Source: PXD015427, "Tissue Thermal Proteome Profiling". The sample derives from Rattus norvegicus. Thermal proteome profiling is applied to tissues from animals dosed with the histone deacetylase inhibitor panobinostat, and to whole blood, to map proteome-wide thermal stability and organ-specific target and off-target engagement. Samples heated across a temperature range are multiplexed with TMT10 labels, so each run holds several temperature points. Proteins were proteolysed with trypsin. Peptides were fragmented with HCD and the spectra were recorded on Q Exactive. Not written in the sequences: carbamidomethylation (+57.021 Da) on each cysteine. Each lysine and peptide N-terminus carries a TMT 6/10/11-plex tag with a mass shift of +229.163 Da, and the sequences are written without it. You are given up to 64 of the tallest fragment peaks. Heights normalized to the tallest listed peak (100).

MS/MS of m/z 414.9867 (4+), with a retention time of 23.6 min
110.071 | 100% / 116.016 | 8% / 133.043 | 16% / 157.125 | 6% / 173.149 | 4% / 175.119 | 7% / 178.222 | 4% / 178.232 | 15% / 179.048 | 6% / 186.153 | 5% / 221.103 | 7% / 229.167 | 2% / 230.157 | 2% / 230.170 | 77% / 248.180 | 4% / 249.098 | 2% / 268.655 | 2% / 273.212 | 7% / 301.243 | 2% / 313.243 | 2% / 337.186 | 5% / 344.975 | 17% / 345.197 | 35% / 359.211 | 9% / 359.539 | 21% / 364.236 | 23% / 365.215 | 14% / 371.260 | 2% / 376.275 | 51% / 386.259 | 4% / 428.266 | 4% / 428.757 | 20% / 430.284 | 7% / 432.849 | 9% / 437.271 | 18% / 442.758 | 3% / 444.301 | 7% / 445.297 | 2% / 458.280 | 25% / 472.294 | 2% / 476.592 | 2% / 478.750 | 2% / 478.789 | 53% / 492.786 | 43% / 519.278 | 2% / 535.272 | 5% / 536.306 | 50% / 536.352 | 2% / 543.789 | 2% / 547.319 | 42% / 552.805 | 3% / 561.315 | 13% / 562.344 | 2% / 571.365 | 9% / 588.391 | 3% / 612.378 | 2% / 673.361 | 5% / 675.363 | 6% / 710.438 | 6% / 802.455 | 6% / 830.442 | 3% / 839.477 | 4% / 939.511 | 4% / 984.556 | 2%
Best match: DLLREQHCK [0.99]
Modified residues: only the fixed ones
Elemental formula: C65[13C]8H123N19[15N]2O20S
Explained intensity: 61%
Bonds covered: 8 of 8
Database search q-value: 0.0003
Neutral mass: 1655.918 Da
Interpreted peaks:
110.071 | 100% (imm H) / 116.016 | 8% (?) / 133.043 | 16% (imm C(cam)) / 157.125 | 6% (?) / 173.149 | 4% (?) / 175.119 | 7% (?) / 178.222 | 4% (?) / 178.232 | 15% (?) / 179.048 | 6% (?) / 186.153 | 5% (?) / 221.103 | 7% (?) / 229.167 | 2% (?) / 230.157 | 2% (?) / 230.170 | 77% (cleaved tag) / 248.180 | 4% (?) / 249.098 | 2% (?) / 268.655 | 2% (y2++) / 273.212 | 7% (?) / 301.243 | 2% (?) / 313.243 | 2% (?) / 337.186 | 5% (y3++) / 344.975 | 17% (?) / 345.197 | 35% (b1) / 359.211 | 9% (?) / 359.539 | 21% (?) / 364.236 | 23% (b4++) / 365.215 | 14% (?) / 371.260 | 2% (?) / 376.275 | 51% (y1) / 386.259 | 4% (?) / 428.266 | 4% (?) / 428.757 | 20% (b5++) / 430.284 | 7% (a2) / 432.849 | 9% (?) / 437.271 | 18% (?) / 442.758 | 3% (?) / 444.301 | 7% (?) / 445.297 | 2% (?) / 458.280 | 25% (b2) / 472.294 | 2% (?) / 476.592 | 2% (?) / 478.750 | 2% (?) / 478.789 | 53% (?) / 492.786 | 43% (b6++) / 519.278 | 2% (y2-NH3) / 535.272 | 5% (y6-NH3++) / 536.306 | 50% (y2) / 536.352 | 2% (?) / 543.789 | 2% (y6++) / 547.319 | 42% (?) / 552.805 | 3% (b7-NH3++) / 561.315 | 13% (b7++) / 562.344 | 2% (?) / 571.365 | 9% (b3) / 588.391 | 3% (?) / 612.378 | 2% (?) / 673.361 | 5% (y3) / 675.363 | 6% (?) / 710.438 | 6% (b4-NH3) / 802.455 | 6% (?) / 830.442 | 3% (?) / 839.477 | 4% (b5-NH3) / 939.511 | 4% (?) / 984.556 | 2% (b6)